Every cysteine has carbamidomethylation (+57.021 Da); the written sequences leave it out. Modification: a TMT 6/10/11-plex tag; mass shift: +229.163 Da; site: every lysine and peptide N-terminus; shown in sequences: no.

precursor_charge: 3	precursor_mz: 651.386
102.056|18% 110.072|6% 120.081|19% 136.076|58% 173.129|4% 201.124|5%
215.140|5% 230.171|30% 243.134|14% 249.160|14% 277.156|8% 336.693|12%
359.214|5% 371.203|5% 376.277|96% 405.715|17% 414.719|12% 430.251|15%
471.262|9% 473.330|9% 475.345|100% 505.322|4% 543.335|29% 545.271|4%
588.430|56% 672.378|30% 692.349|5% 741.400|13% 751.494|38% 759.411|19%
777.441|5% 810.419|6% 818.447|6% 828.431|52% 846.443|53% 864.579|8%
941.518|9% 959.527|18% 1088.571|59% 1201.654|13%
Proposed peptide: EALESSLELYLVK - high, 99%
Modified residues: only the fixed ones | Chemical formula: C84[13C]8H152N16[15N]2O27 | Calculated monoisotopic mass: 1951.1283 Da | Matched intensity: 87% | Bonds covered: 12 of 12 | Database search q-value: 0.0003 | Source protein: Titin (TTN, Q8WZ42) | Protein positions: 5184-5196 | Protein's organism: Homo sapiens | Measured neutral mass: 1951.136 Da
Ion assignments: y1 +K = 376.277, y2 +V = 475.345, y3 +L = 588.430, y4 +Y = 751.494, y5 +L = 864.579, b1 +E = 359.214, b2 +A = 430.251, b3 +L = 543.335, b4 +E = 672.378, b5 +S = 759.411, b6 +S = 846.443, b7 +L = 959.527, b8 +E = 1088.571, b9 +L = 1201.654, b5-18 = 741.400, b6-18 = 828.431, b7-18 = 941.518, a6 = 818.447, SL-28 internal = 173.129, SL internal = 201.124, LE-28 internal = 215.140, LE internal = 243.134, LY-28 internal = 249.160, LY internal = 277.156, E immonium = 102.056, Y immonium = 136.076, cleaved tag = 230.171

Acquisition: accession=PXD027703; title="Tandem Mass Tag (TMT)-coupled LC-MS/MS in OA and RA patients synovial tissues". This sample is of Homo sapiens origin. Synovial tissue lysed in SDT buffer (SDS, Tris, DTT), trypsin digestion, TMT labelling, high pH reversed-phase fractionation into fractions, LC-MS/MS on Q Exactive. Conditions of this sample: run type: fraction series; material: synovial tissue; mixed groups: rheumatoid arthritis pools and osteoarthritis pools; extract: high pH reversed-phase peptide fraction. The sample was digested using trypsin. Spectra were recorded on Q Exactive using HCD fragmentation.